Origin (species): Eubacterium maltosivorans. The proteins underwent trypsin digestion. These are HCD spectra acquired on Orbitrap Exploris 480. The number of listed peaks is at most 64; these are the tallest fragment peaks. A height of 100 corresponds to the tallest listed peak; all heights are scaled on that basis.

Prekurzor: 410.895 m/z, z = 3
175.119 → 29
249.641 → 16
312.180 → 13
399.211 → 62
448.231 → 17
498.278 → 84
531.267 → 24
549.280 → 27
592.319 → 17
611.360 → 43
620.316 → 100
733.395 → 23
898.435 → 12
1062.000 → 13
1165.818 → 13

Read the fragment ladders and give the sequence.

Since the precursor at m/z 410.895 has charge 3+, its neutral mass is 1229.663 Da.

y series from the C-terminal end, starting value H2O + H+ (19.018):
y1 175.119: +156.101 = R
y2 312.180: +137.061 = H
y3 399.211: +87.031 = S
y4 498.278: +99.067 = V
y5 611.360: +113.082 = L/I
How far from the last y ion to MH+? 619.31 = a stretch of undetermined residues

b ions: N-terminus first, starting mass one proton (1.007):
b? 448.231: +447.224 = a stretch of undetermined residues
b? 549.280: +101.049 = T
b? 620.316: +71.036 = A
b? 733.395: +113.079 = L/I

These singly charged ions give only part of the sequence: [447.224]TALVSHR. Read L as L or I.

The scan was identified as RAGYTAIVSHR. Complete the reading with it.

RAGY weighs 447.223, for the gap of 447.224.
Whole peptide: calculated 1229.663 Da, measured 1229.663.

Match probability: 99%
Fragment ions: y(1) = 175.119, y(4)(2+) = 249.641, y(2) = 312.180, y(3) = 399.211, b(4) = 448.231, y(4) = 498.278, b(5)-H2O = 531.267, b(5) = 549.280, a(6) = 592.319, y(5) = 611.360, b(6) = 620.316, b(7) = 733.395